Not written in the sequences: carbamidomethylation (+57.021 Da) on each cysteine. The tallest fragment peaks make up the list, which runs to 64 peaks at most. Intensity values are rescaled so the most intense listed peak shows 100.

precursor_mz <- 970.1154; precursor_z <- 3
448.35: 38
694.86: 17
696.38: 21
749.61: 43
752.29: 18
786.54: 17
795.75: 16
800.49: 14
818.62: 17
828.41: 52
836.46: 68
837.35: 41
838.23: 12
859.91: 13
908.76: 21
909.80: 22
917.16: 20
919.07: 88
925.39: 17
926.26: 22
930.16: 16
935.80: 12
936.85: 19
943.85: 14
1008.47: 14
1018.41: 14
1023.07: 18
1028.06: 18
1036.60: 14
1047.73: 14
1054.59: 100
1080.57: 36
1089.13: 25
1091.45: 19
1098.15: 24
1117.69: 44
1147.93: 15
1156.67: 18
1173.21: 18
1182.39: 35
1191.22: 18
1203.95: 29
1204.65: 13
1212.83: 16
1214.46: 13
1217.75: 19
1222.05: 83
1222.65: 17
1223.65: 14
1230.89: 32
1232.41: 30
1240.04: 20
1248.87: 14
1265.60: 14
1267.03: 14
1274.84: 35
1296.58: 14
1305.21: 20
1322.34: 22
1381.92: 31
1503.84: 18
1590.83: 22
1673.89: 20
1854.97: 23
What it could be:
1. [Formyl]-DGVLDSVTDQDSKDSTYSMSSTLSLTK - low
2. DGVLDS[Formyl]VTDQDSKDSTYSMSSTLSLTK - very low
Same sequence; the site is what is uncertain.
Observed mass: 2907.324 Da
Matched peaks (top candidate): {"448.35": "y4", "749.61": "y7", "836.46": "y8", "1054.59": "y10", "1217.75": "y11", "926.26": "y17^2+", "1047.73": "y19^2+", "1098.15": "y20^2+", "1147.93": "y21^2+", "1191.22": "y22^2+", "1248.87": "y23^2+", "1305.21": "y24^2+", "1503.84": "b14", "1590.83": "b15", "795.75": "b15^2+", "1854.97": "b17", "1080.57": "b20^2+", "1230.89": "b23^2+", "1274.84": "b24^2+", "1381.92": "b26^2+", "818.62": "y8-18", "1036.60": "y10-18", "1089.13": "y20-18^2+", "1182.39": "y22-18^2+", "696.38": "b7-18", "1673.89": "b16-18", "919.07": "b17-18^2+", "1028.06": "b19-18^2+", "1222.05": "b23-18^2+", "1265.60": "b24-18^2+", "1322.34": "b25-18^2+", "752.29": "b14^2+ or y14-18^2+", "837.35": "y8 13C"}

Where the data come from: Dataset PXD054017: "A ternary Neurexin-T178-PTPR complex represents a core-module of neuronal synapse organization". Organisms in this study: Mus musculus and Rattus norvegicus. Experimental condition: material: brain membrane fraction; treatment: affinity purification with anti-GRM4; method: Orbitrap Elite, CID top10. For digestion, trypsin was used. Fragmentation by CID. Low-resolution MS/MS; allow 0.5 m/z on fragment masses.